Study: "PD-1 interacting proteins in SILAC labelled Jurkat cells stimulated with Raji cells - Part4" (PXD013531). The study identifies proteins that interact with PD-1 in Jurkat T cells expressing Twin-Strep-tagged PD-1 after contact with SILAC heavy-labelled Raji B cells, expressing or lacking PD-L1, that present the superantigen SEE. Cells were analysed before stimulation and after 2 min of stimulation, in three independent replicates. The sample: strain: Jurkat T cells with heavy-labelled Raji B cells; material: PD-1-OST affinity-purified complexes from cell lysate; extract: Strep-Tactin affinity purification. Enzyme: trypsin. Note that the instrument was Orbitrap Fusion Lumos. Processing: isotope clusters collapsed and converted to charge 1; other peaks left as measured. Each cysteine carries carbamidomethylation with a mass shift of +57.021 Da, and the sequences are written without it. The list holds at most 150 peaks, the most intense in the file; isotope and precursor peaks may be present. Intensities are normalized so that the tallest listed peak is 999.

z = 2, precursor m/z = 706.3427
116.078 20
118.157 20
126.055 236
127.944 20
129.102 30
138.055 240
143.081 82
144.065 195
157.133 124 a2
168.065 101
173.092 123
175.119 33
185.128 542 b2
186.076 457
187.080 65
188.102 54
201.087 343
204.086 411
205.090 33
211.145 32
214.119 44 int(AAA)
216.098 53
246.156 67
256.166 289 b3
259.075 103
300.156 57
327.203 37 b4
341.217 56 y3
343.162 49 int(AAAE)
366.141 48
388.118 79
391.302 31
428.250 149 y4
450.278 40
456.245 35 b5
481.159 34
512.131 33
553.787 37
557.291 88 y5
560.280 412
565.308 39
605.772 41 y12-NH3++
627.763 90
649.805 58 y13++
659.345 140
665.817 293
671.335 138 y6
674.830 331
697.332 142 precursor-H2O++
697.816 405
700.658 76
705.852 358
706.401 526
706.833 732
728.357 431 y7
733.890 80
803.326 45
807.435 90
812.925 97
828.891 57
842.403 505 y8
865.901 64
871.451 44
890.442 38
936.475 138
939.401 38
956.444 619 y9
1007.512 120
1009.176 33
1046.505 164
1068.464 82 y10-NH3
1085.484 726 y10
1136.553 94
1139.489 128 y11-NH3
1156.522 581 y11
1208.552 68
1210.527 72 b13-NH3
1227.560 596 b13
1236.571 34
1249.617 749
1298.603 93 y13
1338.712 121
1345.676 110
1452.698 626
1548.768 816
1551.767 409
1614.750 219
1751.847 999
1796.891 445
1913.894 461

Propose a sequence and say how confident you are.
- IAAAENNGNESGVR(+10) - 0.99

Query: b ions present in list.
b2, b3, b4, b5 and b13.